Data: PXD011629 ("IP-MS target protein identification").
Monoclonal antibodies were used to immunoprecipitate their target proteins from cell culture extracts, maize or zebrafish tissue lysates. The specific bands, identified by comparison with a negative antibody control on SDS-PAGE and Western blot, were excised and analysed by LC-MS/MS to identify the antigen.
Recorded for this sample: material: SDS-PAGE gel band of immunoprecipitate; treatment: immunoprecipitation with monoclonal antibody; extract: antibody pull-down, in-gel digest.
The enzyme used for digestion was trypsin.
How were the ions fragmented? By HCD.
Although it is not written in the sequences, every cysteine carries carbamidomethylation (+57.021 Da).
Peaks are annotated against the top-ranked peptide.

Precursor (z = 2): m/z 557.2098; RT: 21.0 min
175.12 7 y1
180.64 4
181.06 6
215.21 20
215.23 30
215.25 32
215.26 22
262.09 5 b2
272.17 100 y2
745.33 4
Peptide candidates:
#1 NM(+15.99)M(+15.99)CSADPR (confidence 90%)
Calculated monoisotopic mass: 1112.4049 Da
Mass error: +0.1 ppm
Intensity explained: 49%
Backbone bonds with an ion: 3 of 8
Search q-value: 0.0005
Source protein: Tubulin beta-4 chain (TUBB4, Q41782)
Location: 300-308
Protein's organism: Zea mays